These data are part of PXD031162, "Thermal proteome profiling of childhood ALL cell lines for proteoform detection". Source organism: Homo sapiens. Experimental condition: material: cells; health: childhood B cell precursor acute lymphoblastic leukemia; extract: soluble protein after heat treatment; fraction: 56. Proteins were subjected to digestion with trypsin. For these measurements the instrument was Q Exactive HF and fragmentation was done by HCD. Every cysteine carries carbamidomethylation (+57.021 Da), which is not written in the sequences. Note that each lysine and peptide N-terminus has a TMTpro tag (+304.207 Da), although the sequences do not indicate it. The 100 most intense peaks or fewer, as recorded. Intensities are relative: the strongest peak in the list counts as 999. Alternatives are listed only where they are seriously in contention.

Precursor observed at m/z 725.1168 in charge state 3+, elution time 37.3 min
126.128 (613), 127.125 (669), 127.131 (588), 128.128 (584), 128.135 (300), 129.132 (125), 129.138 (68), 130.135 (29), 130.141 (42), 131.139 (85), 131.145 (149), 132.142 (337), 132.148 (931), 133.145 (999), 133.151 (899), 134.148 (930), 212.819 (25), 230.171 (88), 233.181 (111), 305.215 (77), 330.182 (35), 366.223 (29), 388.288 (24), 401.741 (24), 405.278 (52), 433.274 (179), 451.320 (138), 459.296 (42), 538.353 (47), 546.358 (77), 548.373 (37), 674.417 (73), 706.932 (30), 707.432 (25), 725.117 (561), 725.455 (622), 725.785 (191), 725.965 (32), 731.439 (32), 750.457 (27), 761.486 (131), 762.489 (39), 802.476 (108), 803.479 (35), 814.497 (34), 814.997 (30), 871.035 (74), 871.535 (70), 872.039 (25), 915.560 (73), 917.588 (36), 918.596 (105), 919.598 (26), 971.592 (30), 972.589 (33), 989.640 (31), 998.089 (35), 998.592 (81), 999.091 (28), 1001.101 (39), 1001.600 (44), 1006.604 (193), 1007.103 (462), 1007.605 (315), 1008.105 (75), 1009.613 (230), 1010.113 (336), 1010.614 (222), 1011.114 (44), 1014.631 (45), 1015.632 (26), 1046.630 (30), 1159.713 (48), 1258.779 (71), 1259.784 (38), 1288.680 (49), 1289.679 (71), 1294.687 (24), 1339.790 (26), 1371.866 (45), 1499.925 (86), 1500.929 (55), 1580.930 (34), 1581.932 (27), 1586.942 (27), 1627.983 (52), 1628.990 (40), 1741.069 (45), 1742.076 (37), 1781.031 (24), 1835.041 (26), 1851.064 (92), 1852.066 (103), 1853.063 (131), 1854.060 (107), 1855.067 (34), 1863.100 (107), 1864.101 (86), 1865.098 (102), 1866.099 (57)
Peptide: QLQGAIVIERPNVK
Conf.: near certain, 99%
Modifications: only the fixed ones
Elemental formula: C85[13C]14H171N23[15N]4O26
Calculated mass: 2172.3240 Da
Precursor mass error: +2.1 ppm
From protein: Vacuolar protein sorting-associated protein 4B (VPS4B, O75351)
Location: 119-132
Annotated peaks: 133.15 reporter, 132.15 reporter, 134.15 reporter, 133.15 reporter, 127.13 reporter, 725.46 precursor^3+ M+1, 126.13 reporter, 127.13 reporter, 128.13 reporter, 725.12 precursor^3+, 132.14 reporter, 128.14 reporter, 725.79 precursor^3+ M+2, 433.27 b1, 131.15 reporter, 451.32 y1, 761.49 y4, 129.13 reporter, 802.48 b5, 1499.93 y11, 131.14 reporter, 546.36 b2, 305.22 cleaved tag, 871.04 y13^2+, 674.42 b3, 915.56 b6, 1258.78 y8, 871.54 y13^2+ M+1, 129.14 reporter, 1500.93 y11 M+1, 405.28 a1, 1627.98 y12, 1159.71 y7, 1741.07 y13, 1014.63 b7, 1371.87 y9, 130.14 reporter, 459.30 y5^2+, 1628.99 y12 M+1, 762.49 y4 M+1, 1259.78 y8 M+1, 1742.08 y13 M+1, 917.59 y5, 803.48 b5 M+1, 814.50 y12^2+, 731.44 b4, 815.00 y12^2+ M+1, 1046.63 y6, 706.93 b10^2+, 130.14 reporter, 1015.63 b7 M+1, 872.04 y13^2+ M+2, 707.43 b10^2+ M+1